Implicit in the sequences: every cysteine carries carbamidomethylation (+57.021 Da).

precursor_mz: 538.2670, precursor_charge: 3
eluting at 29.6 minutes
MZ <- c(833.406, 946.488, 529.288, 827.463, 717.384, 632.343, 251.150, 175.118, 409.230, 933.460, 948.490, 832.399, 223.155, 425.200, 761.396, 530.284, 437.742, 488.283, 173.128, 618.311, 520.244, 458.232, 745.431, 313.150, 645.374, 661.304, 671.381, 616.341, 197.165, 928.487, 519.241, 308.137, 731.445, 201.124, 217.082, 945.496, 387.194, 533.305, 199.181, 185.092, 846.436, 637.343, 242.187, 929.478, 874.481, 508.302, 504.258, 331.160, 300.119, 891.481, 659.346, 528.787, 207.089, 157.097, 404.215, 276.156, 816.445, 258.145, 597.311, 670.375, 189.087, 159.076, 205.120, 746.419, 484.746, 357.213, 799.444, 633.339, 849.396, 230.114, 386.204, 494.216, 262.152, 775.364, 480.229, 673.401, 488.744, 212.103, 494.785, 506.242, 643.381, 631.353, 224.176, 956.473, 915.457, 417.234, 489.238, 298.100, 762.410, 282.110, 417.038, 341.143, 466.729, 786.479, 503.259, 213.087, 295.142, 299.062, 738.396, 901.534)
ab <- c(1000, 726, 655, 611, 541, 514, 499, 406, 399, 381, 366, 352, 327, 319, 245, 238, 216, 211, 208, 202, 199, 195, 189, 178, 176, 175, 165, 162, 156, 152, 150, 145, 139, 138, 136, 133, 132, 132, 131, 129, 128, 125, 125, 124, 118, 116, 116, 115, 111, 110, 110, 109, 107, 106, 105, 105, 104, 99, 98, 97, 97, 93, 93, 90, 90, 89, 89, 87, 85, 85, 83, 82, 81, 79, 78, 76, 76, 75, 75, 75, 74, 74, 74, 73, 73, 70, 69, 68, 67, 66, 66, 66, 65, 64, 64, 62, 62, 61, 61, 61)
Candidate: GTDSKVDATTEVPHR
Probability: 90%
PTMs: none
Calculated mass: 1611.7853 Da
Precursor mass error: -3.8 ppm
Bond coverage: 7 of 14
Neutral mass: 1611.779 Da
Labelled peaks: y1+ = 175.12 | y3+ = 409.23 | y3++ = 205.12 | y4+ = 508.30 | y5+ = 637.34 | y6+ = 738.40 | b2+ = 159.08 | b5+ = 489.24 | y9-H2O++ = 504.26 | y11-NH3++ = 618.31
Probable co-eluting peptide: KLDVVDQEK (2+, m/z 537.29): b2+ = 242.19 | y2+ = 276.16 | b3+ = 357.21 | y3+ = 404.22 | y4+ = 519.24 | b6+ = 670.38 | y6+ = 717.38 | y8+ = 945.50

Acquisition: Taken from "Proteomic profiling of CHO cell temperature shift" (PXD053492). Organism of origin: Cricetulus griseus. The sample: strain: CHO-K1 (monoclonal antibody producing); material: cells; medium: SFM-II; treatment: 37 °C (no shift). Proteolytic enzyme: trypsin. The mass spectrometer used was Orbitrap Eclipse, with HCD as the fragmentation method.